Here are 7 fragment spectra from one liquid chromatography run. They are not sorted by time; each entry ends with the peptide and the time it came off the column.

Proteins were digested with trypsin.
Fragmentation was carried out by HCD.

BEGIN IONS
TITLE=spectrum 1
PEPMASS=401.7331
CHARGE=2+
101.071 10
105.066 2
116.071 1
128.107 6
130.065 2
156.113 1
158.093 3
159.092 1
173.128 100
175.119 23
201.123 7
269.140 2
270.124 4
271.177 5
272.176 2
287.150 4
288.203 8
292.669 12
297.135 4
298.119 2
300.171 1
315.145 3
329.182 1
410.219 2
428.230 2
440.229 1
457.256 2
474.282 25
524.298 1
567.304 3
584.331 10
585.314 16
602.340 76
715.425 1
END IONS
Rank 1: TVAGWIR
Posterior probability: 0.98
Assignments: 175.12: y1, 288.20: y2, 474.28: y3, 602.34: y5, 201.12: b2, 329.18: b4, 158.09: y1-NH3, 271.18: y2-NH3, 457.26: y3-NH3, 585.31: y5-NH3, 173.13: a2, 272.18: WI-CO internal, 300.17: WI internal, 315.15: AGW internal, 428.23: AGWI internal, 159.09: imm W
Eluted at 27.9 min

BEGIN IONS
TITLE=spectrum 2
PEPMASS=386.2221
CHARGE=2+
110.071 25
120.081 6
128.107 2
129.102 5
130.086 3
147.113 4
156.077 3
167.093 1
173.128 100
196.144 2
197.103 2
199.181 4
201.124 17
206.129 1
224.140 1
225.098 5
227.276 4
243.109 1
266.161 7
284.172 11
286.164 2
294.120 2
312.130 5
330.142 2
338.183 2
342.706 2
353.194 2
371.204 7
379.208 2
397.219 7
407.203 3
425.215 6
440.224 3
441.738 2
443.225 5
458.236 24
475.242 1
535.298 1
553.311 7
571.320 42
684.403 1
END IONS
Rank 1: SLISSHK
Posterior probability: 0.99
Assignments: 147.11: y1, 284.17: y2, 371.20: y3, 458.24: y4, 571.32: y5, 286.16: y5++, 684.40: y6, 342.71: y6++, 201.12: b2, 129.10: y1-H2O, 130.09: y1-NH3, 266.16: y2-H2O, 353.19: y3-H2O, 440.22: y4-H2O, 553.31: y5-H2O, 173.13: a2, 197.10: SH-CO internal, 225.10: SH internal, 294.12: SSH-H2O internal, 312.13: SSH internal, 425.22: ISSH internal, 110.07: imm H
Eluted at 6.8 min

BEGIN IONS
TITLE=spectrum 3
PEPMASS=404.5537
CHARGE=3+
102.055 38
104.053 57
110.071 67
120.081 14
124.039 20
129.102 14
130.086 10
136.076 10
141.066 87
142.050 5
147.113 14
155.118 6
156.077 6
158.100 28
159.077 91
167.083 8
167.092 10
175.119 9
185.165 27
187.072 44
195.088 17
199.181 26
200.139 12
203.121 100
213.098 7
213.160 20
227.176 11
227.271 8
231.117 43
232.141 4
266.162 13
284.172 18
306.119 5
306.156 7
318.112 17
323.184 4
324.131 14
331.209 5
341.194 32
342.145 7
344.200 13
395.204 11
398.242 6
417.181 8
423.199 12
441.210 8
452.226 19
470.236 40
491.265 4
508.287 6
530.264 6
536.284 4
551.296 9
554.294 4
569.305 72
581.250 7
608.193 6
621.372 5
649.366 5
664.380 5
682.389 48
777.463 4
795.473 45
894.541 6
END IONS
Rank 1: GEMVLIVEGHK
Posterior probability: 0.99
Assignments: 147.11: y1, 284.17: y2, 341.19: y3, 470.24: y4, 569.31: y5, 682.39: y6, 795.47: y7, 398.24: y7++, 894.54: y8, 187.07: b2, 318.11: b3, 417.18: b4, 530.26: b5, 129.10: y1-H2O, 130.09: y1-NH3, 266.16: y2-H2O, 323.18: y3-H2O, 452.23: y4-H2O, 551.30: y5-H2O, 664.38: y6-H2O, 777.46: y7-H2O, 159.08: a2, 167.09: GH-CO internal, 185.17: VL-CO internal, 195.09: GH internal, 199.18: LI-CO internal, 203.12: MV-CO internal, 213.16: VL internal, 227.18: LI internal, 231.12: MV internal, 306.12: EGH-H2O internal, 324.13: EGH internal, 344.20: MVL internal, 423.20: VEGH internal, 102.06: imm E, 104.05: imm M, 110.07: imm H
Eluted at 24.5 min

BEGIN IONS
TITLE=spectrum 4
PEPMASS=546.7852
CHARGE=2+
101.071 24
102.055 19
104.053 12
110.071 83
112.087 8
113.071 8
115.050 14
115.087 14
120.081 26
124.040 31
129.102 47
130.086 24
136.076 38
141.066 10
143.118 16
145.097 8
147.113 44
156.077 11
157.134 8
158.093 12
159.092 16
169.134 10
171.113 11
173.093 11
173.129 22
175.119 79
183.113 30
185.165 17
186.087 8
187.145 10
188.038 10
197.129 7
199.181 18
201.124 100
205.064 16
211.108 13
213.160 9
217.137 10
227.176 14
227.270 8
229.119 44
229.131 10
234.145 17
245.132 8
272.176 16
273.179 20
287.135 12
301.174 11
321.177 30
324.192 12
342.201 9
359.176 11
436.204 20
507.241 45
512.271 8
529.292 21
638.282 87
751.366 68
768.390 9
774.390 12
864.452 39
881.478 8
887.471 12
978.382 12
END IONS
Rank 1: EVILMADSSK
Posterior probability: 0.99
Assignments: 147.11: y1, 234.15: y2, 321.18: y3, 436.20: y4, 507.24: y5, 638.28: y6, 751.37: y7, 864.45: y8, 229.12: b2, 342.20: b3, 129.10: y1-H2O, 130.09: y1-NH3, 211.11: b2-H2O, 324.19: b3-H2O, 102.06: a1, 201.12: a2, 185.17: VI-CO internal, 199.18: IL-CO internal, 213.16: VI internal, 217.14: LM-CO internal, 227.18: IL internal, 245.13: LM internal, 104.05: imm M
Eluted at 24.5 min

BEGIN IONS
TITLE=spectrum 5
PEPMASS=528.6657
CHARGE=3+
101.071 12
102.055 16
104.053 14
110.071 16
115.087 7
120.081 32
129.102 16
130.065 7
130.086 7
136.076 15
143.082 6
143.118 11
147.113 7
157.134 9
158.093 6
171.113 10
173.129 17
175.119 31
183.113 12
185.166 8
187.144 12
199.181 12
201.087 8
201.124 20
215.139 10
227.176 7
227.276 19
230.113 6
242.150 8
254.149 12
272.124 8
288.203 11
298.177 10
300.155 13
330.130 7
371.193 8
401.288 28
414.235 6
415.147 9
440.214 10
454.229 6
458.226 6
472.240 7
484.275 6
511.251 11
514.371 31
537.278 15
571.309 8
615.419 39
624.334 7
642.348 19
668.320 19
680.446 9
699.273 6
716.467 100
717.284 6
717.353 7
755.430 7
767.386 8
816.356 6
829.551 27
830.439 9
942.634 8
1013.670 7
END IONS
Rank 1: LSAAEVALITTLLLR
Posterior probability: 0.99
Assignments: 175.12: y1, 288.20: y2, 401.29: y3, 514.37: y4, 615.42: y5, 716.47: y6, 829.55: y7, 942.63: y8, 1013.67: y9, 201.12: b2, 472.24: b5, 571.31: b6, 642.35: b7, 755.43: b8, 158.09: y1-NH3, 183.11: b2-H2O, 254.15: b3-H2O, 454.23: b5-H2O, 624.33: b7-H2O, 173.13: a2, 115.09: AA-CO internal, 143.08: AA internal, 143.12: VA-CO internal, 171.11: VA internal, 187.14: IT-CO internal, 199.18: LI-CO internal, 201.09: AE internal, 215.14: IT internal, 227.18: LI internal, 230.11: SAA internal, 272.12: AAE internal, 300.16: AEV internal, 371.19: AAEV internal, 102.06: imm E
Eluted at 88.2 min

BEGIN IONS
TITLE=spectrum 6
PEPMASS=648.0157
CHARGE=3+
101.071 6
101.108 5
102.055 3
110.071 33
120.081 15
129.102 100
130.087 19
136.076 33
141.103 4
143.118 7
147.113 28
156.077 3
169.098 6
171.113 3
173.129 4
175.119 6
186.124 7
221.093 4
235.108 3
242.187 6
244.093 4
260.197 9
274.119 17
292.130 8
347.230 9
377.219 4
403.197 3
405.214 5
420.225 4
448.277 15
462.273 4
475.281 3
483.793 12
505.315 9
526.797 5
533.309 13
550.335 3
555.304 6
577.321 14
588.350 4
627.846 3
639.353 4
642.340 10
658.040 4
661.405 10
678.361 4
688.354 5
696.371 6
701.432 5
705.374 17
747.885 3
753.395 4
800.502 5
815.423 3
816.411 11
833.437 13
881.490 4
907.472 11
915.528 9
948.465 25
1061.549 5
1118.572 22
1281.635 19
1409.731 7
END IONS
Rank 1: KGSFIKYGIDQQETSLK
Posterior probability: 0.99
Assignments: 147.11: y1, 260.20: y2, 347.23: y3, 448.28: y4, 577.32: y5, 705.37: y6, 833.44: y7, 948.47: y8, 1061.55: y9, 1118.57: y10, 1281.64: y11, 1409.73: y12, 907.47: y16++, 186.12: b2, 420.23: b4, 533.31: b5, 661.41: b6, 881.49: b8, 555.30: b10++, 747.89: b13++, 129.10: y1-H2O, 130.09: y1-NH3, 242.19: y2-H2O, 688.35: y6-NH3, 815.42: y7-H2O, 816.41: y7-NH3, 753.40: y13-NH3++, 169.10: b2-NH3, 403.20: b4-NH3, 101.11: a1, 505.32: a5, 642.34: p-NH3+++, 143.12: GI-CO internal, 171.11: GI internal, 221.09: YG internal, 235.11: SF internal, 244.09: DQ internal, 274.12: GSF-H2O internal, 292.13: GSF internal, 405.21: GSFI internal, 462.27: IKYG internal, 101.07: imm Q, 102.06: imm E, 120.08: imm F, 136.08: imm Y
Probable co-eluting peptide: AATHDVLAGLTAR (2+, m/z 648.36): 175.12: y1, 588.35: y6, 701.43: y7, 800.50: y8, 915.53: y9
Eluted at 26.1 min

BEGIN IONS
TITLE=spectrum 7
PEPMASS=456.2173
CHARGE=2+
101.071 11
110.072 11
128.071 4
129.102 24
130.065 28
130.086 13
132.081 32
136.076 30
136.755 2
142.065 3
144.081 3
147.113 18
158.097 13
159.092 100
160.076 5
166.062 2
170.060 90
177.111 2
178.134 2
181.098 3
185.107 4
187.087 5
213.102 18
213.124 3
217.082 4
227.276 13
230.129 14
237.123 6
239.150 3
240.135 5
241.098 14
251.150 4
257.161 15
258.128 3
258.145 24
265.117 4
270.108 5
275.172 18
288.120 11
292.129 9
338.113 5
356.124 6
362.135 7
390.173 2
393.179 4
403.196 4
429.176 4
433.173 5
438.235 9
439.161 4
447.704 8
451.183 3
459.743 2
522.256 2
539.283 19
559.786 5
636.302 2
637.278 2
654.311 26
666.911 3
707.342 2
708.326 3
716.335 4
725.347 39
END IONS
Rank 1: WADTYQK
Posterior probability: 0.99
Assignments: 147.11: y1, 275.17: y2, 438.24: y3, 539.28: y4, 654.31: y5, 725.35: y6, 129.10: y1-H2O, 130.09: y1-NH3, 257.16: y2-H2O, 258.15: y2-NH3, 522.26: y4-NH3, 636.30: y5-H2O, 637.28: y5-NH3, 707.34: y6-H2O, 708.33: y6-NH3, 230.13: a2, 447.70: p-NH3++, 217.08: DT internal, 237.12: TY-CO internal, 265.12: TY internal, 270.11: ADT-H2O internal, 288.12: ADT internal, 292.13: YQ internal, 393.18: TYQ internal, 451.18: ADTY internal, 101.07: imm Q, 136.08: imm Y, 159.09: imm W
Eluted at 11.3 min